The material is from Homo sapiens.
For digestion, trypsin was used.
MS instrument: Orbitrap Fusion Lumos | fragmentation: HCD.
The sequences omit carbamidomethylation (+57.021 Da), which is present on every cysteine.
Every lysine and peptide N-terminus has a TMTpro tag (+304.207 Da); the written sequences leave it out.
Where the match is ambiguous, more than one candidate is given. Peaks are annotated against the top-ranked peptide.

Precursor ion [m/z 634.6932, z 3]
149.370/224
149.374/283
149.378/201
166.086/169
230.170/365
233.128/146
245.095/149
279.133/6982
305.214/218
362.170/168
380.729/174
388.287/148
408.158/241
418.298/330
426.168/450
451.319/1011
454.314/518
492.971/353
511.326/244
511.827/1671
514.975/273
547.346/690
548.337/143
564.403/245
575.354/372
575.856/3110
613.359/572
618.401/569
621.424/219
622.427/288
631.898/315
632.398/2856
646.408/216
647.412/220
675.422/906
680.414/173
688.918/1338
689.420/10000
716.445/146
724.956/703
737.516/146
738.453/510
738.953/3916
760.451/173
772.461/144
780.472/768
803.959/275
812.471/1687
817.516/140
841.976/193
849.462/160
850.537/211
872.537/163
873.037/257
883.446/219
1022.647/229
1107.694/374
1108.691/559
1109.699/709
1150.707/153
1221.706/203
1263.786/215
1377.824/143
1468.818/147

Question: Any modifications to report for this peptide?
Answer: Yes, this peptide has oxidation on M10.

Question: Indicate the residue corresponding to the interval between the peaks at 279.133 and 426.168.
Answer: The two peaks differ by 147.035; this matches methionine (M) with oxidation, residue mass 147.035.

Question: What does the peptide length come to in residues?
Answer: The peptide is 12 residues long.

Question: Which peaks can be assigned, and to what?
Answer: 279.133 [y2 +PY]; 426.168 [y3 +M(ox)]; 737.516 [b1 +K]; 454.314 [b3²⁺ +AV]; 1022.647 [b4 +D]; 511.827 [b4²⁺]; 547.346 [b5²⁺ +A]; 1150.707 [b6 +G]; 575.856 [b6²⁺]; 1263.786 [b7 +L]; 632.398 [b7²⁺]; 1377.824 [b8 +N]; 689.420 [b8²⁺]; 738.953 [b9²⁺ +V]; 812.471 [b10²⁺ +M(ox)]; 362.170 [y3-CH4SO]; 408.158 [y3-H2O]; 680.414 [b8-H2O²⁺]; 803.959 [b10-NH3²⁺]; 613.359 [precursor-CH4SO³⁺]; 245.095 [int(M(ox)P)]; 305.214 [intact tag]

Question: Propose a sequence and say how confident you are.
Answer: KAVDAGLNVM(ox)PY (confidence 99%)

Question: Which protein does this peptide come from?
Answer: Cytoplasmic aconitate hydratase (ACO1, P21399), residues 455 to 466.

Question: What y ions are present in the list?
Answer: y2 and y3.

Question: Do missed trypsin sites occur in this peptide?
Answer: missed=1; after K1.

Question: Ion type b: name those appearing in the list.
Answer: b1, b3, b4, b5, b6, b7, b8, b9 and b10.